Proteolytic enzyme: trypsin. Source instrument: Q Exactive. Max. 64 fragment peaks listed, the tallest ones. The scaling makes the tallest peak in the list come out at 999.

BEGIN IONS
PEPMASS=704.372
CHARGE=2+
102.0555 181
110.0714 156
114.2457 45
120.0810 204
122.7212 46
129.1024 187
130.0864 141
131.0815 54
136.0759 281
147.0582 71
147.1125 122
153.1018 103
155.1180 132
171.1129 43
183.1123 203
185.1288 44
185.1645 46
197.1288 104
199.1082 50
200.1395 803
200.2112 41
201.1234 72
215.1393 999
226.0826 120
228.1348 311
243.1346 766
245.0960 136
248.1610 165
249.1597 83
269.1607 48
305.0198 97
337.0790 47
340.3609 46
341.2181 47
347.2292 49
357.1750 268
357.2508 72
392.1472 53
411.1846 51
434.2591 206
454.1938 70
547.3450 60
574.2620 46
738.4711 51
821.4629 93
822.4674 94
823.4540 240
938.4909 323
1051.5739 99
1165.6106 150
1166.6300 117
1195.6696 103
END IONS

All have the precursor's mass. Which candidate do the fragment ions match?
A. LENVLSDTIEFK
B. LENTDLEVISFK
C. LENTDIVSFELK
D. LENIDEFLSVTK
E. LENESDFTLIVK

D; LENIDEFLSVTK. Matched b and y fragment ions: 5 for A, 5 for B, 5 for C, 11 for D and 5 for E.

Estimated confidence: very strong, 99%
Fragment matches:
102.0555: immonium E
120.0810: immonium F
129.1024: y1-H2O
130.0864: y1-NH3
147.1125: y1
183.1123: int. LS-H2O
200.1395: int. NI-CO
201.1234: int. LS
215.1393: a2
228.1348: int. NI
243.1346: b2
248.1610: y2
347.2292: y3
357.1750: b3
392.1472: int. DEF
434.2591: y4
547.3450: y5
823.4540: y7
938.4909: y8
1051.5739: y9
1165.6106: y10